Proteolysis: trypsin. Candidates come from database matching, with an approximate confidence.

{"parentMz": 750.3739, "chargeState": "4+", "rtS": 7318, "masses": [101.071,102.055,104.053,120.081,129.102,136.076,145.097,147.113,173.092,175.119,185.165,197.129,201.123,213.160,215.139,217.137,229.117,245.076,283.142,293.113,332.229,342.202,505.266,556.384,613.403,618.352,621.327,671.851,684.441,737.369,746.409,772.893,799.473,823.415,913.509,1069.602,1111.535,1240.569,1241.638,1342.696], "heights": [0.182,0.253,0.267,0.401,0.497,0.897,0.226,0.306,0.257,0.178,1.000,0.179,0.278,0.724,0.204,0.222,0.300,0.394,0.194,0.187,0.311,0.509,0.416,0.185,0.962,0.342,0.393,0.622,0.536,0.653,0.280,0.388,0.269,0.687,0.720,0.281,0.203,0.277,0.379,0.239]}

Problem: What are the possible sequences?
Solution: IVEYLQSYDEITAMTGDGVNDAPALK(+57.02)K 0.90

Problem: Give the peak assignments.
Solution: {"101.071": "imm Q", "102.055": "imm E", "104.053": "imm M", "129.102": "y1-H2O", "136.076": "imm Y", "145.097": "internal TA-CO", "147.113": "y1", "173.092": "internal TA", "185.165": "a2", "197.129": "internal IT-H2O", "201.123": "internal VE-CO", "213.160": "b2", "215.139": "internal IT", "229.117": "internal VE", "245.076": "internal DE", "293.113": "internal EY", "332.229": "y2", "342.202": "b3", "505.266": "b4", "613.403": "y5", "618.352": "b5", "621.327": "y12 2+", "671.851": "y13 2+", "684.441": "y6", "737.369": "y14 2+", "746.409": "b6", "772.893": "y15 2+", "799.473": "y7", "823.415": "y16 2+", "913.509": "y8", "1069.602": "y10", "1111.535": "b9", "1240.569": "b10", "1241.638": "y12", "1342.696": "y13"}